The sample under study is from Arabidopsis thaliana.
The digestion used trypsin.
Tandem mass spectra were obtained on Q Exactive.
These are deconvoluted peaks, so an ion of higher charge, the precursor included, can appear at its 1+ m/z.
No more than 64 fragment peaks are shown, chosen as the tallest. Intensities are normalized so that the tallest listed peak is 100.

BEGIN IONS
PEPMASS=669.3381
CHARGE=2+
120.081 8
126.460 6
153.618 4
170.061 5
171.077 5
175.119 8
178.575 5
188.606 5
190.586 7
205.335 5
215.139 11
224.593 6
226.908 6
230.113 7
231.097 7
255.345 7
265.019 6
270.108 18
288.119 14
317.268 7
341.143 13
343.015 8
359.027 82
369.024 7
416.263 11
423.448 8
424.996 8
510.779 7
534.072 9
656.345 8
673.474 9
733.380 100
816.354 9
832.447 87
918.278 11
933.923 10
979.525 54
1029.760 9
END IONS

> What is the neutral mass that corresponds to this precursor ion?
Result 1336.662 Da; calc: (m/z − 1.00728) × 2.

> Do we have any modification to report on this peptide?
No reportable modification.

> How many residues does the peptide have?
A total of 12 residues.

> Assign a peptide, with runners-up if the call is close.
1. ESAAFVSETLQR (prob. 99%)

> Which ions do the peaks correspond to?
120.081,imm(F)
175.119,y1
215.139,internal TL
230.113,internal SAA
231.097,internal ET
270.108,b3-H2O
288.119,b3
341.143,b4-H2O
416.263,y3
733.380,y6
832.447,y7
979.525,y8

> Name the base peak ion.
m/z 733.380 represents y6, namely the last 6 residues (SETLQR), charge 1+.